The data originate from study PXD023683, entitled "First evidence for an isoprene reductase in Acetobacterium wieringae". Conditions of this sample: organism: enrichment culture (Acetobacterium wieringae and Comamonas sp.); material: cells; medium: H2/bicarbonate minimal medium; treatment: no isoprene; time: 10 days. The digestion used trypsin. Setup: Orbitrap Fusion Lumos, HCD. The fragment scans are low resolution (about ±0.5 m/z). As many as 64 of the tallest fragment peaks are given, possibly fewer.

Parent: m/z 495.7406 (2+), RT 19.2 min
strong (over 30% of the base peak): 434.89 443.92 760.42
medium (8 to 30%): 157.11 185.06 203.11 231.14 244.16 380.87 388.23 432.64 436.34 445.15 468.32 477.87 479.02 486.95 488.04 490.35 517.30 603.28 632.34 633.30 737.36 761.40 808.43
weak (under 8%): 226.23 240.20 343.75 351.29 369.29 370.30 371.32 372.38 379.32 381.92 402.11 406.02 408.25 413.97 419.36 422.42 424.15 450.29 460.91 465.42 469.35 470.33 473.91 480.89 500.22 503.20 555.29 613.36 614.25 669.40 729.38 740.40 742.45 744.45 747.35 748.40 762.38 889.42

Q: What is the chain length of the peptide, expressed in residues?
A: 9 residues in total.

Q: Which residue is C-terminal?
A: That is lysine (K).

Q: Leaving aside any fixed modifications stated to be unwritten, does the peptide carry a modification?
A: No.

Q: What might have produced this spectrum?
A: TEKEDGSPK (confidence 99%)

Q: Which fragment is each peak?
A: 203.11 [a2], 226.23 [y2-H2O], 231.14 [b2], 244.16 [y2], 370.30 [y4-H2O], 380.87 [y7(2+)], 388.23 [y4], 436.34 [y8-H2O(2+)], 486.95 [precursor-H2O(2+)], 503.20 [y5], 603.28 [b5], 614.25 [y6-H2O], 632.34 [y6], 633.30 [y6 iso1], 729.38 [b7-H2O], 742.45 [y7-H2O], 747.35 [b7], 760.42 [y7], 761.40 [y7 iso1], 889.42 [y8]

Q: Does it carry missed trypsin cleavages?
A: 1 missed, following K3.